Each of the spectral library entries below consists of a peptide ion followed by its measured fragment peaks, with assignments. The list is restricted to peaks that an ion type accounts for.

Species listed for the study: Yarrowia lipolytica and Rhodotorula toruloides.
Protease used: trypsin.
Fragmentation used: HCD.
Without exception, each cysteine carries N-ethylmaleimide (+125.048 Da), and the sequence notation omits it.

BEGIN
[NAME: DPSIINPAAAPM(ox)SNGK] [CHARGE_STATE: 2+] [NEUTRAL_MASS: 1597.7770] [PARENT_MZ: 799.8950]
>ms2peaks
{282.108, 0.39} = b_3-H2O
{298.175, 0.06} = int PSI
{300.119, 0.26} = b_3
{395.194, 0.47} = b_4-H2O
{413.203, 0.20} = b_4
{526.291, 0.28} = b_5
{585.298, 0.13} = y_6-CH4SO
{640.332, 0.21} = b_6
{649.299, 0.39} = y_6
{720.335, 0.18} = y_7
{790.419, 0.16} = b_8-H2O
{791.377, 0.14} = y_8
{862.419, 0.10} = y_9
{895.463, 0.30} = y_10-CH4SO
{959.465, 1.00} = y_10
{1009.510, 0.11} = y_11-CH4SO
{1073.510, 0.47} = y_11
{1186.590, 0.45} = y_12
END
ID confidence: 99%